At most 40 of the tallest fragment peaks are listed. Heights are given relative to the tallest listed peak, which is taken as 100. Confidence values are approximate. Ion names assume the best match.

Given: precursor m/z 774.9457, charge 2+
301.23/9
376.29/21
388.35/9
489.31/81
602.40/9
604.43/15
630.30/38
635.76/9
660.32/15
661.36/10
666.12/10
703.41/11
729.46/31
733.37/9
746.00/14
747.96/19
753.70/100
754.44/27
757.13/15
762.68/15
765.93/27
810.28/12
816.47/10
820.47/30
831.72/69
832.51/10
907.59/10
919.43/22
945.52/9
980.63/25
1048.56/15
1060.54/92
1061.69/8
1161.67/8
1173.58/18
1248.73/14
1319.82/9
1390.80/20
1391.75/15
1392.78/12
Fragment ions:
y1+ +K(+229.16) 376.29
y2+ +I 489.31
y3+ +D 604.43
y4+ +E 733.37
y5+ +S 820.47
y6+ +V 919.43
y7+ +E 1048.56
y8+ +L 1161.67
y9+ +S 1248.73
b1+ +(+229.16)-A 301.23
b2+ +S 388.35
b4+ +LE 630.30
b5+ +V 729.46
b6+ +S 816.47
b7+ +E 945.52
b8+ +D 1060.54
b9+ +I 1173.58
a4+ 602.40
precursor-H2O++ 765.93
b8+ isotope 1061.69
Candidates:
1. (+229.16)-ASLEVSEDIK(+229.16) [99%]
Molecular formula: C62[13C]8H119N13[15N]2O23; Bonds covered: 9 of 9; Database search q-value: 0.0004; Protein: Arsenite methyltransferase (As3mt, Q8VHT6); Location: 188-197; Taxon: Rattus norvegicus; Specificity: one end was not made by the enzyme; Order taken from the database: none

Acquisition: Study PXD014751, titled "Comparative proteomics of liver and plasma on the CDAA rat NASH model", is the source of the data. The biological source of the sample is Rattus norvegicus. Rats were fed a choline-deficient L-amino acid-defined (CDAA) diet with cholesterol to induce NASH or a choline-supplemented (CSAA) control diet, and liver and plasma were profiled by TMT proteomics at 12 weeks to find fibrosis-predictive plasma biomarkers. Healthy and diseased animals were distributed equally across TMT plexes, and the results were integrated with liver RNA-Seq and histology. Sample details: strain: Han Wistar (RjHan:WI); time: 12 weeks on diet; diet: CDAA and CSAA animals mixed in one TMT plex. Protein digestion was performed with trypsin. Note that the data were acquired on Orbitrap Fusion Lumos with CID fragmentation. Expect fragment mass errors of up to 0.5 m/z.